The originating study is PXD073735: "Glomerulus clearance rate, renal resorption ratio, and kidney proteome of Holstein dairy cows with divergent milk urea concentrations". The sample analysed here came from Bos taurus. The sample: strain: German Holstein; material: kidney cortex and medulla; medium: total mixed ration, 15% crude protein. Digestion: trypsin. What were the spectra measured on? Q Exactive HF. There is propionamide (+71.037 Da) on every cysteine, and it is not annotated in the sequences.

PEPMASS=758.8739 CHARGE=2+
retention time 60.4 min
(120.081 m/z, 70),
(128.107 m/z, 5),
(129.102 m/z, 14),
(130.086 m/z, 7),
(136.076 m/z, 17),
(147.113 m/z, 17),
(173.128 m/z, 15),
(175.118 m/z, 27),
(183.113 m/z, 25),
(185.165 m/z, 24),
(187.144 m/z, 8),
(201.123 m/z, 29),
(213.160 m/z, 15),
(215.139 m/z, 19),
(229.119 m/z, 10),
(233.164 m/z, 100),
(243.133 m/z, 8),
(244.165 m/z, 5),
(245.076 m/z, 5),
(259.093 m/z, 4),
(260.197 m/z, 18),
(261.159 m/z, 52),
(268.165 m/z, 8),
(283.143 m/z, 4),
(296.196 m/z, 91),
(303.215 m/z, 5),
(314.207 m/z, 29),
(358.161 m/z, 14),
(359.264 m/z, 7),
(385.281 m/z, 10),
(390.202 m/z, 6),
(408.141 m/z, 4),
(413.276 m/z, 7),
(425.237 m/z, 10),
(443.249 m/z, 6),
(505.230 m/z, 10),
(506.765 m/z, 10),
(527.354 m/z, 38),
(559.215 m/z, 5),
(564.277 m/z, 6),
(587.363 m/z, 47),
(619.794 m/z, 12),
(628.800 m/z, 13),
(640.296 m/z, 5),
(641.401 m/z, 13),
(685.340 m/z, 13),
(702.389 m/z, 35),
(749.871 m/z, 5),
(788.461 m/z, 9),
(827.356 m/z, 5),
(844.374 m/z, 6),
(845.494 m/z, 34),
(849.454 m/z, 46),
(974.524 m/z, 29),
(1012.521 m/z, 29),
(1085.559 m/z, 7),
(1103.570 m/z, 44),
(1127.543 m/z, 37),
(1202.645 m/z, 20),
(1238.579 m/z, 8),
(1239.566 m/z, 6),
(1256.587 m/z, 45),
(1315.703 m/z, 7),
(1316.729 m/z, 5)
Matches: {"FLEDYFDGNLKR": 0.99}
Modifications: none
Chemical formula: C70H101N17O21
Theoretical neutral mass: 1515.7358 Da
Share of listed intensity explained: 53%
Bonds covered: 9 of 11
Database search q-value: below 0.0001
From protein: Protein disulfide-isomerase A3 (PDIA3, P38657)
Observed mass: 1515.733 Da
Stretches of unproven order: G8-L10
Assigned peaks: 120.081 immonium F, 136.076 immonium Y, 175.118 y(1), 215.139 internal LE-CO, 233.164 a(2), 243.133 internal LE, 245.076 internal ED, 261.159 b(2), 303.215 y(2), 358.161 internal LED, 390.202 b(3), 408.141 internal EDY, 425.237 y(7)++, 505.230 b(4), 506.765 y(8)++, 564.277 y(9)++, 587.363 y(5), 619.794 y(10)-H2O++, 628.800 y(10)++, 685.340 y(11)++, 702.389 y(6), 749.871 parent-H2O++, 849.454 y(7), 1012.521 y(8), 1127.543 y(9), 1238.579 y(10)-H2O, 1239.566 y(10)-NH3, 1256.587 y(10)